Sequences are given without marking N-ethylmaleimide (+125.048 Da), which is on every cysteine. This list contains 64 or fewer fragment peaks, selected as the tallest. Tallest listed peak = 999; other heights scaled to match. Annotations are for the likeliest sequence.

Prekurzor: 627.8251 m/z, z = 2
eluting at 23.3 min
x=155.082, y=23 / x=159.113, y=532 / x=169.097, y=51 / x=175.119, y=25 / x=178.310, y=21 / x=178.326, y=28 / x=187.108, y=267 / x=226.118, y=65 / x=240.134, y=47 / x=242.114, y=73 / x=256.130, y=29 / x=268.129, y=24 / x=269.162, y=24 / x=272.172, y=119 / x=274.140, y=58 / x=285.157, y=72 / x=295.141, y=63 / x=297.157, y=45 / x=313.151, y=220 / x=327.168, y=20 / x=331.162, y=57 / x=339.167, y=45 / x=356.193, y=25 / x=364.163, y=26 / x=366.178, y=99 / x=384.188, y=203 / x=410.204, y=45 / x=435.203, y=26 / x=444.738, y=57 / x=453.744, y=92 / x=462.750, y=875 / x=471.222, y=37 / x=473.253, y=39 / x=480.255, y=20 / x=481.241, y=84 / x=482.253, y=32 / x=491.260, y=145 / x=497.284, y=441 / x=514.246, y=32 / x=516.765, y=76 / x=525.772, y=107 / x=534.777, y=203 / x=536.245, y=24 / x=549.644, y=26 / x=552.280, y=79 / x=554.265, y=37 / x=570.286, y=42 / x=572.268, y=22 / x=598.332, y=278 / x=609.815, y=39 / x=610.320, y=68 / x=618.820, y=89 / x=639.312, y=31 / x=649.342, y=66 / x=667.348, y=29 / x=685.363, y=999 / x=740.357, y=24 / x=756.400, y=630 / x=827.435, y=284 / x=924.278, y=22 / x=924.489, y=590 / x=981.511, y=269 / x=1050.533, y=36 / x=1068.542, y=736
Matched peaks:
internal GP	155.082
a2	159.113
b2-H2O	169.097
y1	175.119
b2	187.108
internal PQ	226.118
internal PAA	240.134
internal SGP	242.114
b3-H2O	256.130
y2	272.172
b3	274.140
internal GPAA	297.157
b4-H2O	313.151
internal TPQ	327.168
b4	331.162
b5-H2O	410.204
y9-H2O++	453.744
y9++	462.750
y4-NH3	480.255
b6-H2O	481.241
y10-H2O++	482.253
y10++	491.260
y4	497.284
y11-H2O++	525.772
y11++	534.777
b7-H2O	552.280
b7	570.286
y5	598.332
precursor-H2O++	618.820
b8-H2O	639.312
y6-H2O	667.348
y6	685.363
b9-H2O	740.357
y7	756.400
y8	827.435
y9	924.489
y10	981.511
y11-H2O	1050.533
y11	1068.542
Peptide: SVSGPAASTPQPR (high)
Mods: none | Calculated mass: 1253.6364 Da | Mass error: -0.6 ppm | Explained intensity: 87% | Bonds covered: 10 of 12 | Neutral mass: 1253.636 Da

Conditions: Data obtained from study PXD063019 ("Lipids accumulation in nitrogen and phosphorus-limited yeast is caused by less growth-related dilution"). The study covers Yarrowia lipolytica and Rhodotorula toruloides. Conditions of this sample: strain: IFO0880; material: cells; method: label-free data-dependent acquisition, Orbitrap Fusion Lumos. The digesting enzyme was trypsin. The peptide ions were fragmented by HCD.